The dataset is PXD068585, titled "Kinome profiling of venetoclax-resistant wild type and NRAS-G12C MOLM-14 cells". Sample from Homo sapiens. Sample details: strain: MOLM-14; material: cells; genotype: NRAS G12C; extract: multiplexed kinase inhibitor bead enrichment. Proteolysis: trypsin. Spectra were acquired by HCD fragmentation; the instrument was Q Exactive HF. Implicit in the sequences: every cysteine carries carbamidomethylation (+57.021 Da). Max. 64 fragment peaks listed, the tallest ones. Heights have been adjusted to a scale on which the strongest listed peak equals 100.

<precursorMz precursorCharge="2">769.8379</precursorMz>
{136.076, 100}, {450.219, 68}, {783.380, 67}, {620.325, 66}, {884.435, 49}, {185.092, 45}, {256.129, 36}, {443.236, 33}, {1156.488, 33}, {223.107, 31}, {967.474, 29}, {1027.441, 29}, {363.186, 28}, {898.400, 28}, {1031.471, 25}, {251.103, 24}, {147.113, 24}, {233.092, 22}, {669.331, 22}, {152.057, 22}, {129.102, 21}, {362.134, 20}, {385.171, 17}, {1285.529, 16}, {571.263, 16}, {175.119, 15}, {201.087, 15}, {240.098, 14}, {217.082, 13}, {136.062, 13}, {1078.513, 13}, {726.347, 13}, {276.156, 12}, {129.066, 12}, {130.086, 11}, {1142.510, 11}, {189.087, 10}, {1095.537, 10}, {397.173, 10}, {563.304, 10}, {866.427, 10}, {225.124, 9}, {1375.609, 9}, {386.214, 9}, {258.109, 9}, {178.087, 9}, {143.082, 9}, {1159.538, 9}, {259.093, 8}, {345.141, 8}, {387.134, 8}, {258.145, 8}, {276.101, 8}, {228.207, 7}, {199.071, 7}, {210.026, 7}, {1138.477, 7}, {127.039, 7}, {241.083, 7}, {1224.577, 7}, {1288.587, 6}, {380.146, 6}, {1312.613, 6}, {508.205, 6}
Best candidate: YSEQM[Oxidation]TYGISSEK
Confidence in the match: 99%
Chemical formula: C65H99N15O26S | Share of listed intensity explained: 63% | Order not shown by the fragments: none
Labelled peaks:
y1-18	129.102
y1-17	130.086
immonium Y	136.076
y1	147.113
SE-28 internal	189.087
SE-18 internal	199.071
SE internal	217.082
a2	223.107
b2-18	233.092
EQ-18 internal	240.098
b2	251.103
EQ internal	258.109
y2-18	258.145
QM[Oxidation] internal	276.101
y2	276.156
SEQ internal	345.141
b3-18	362.134
y3	363.186
b3	380.146
y4	450.219
b4	508.205
y5	563.304
y10-18^2	571.263
y6	620.325
y7	783.380
y8-18	866.427
y8	884.435
y9-64	967.474
y9	1031.471
y10-64	1095.537
y10-17	1142.510
y10	1159.538
y11-64	1224.577
y11	1288.587
y12	1375.609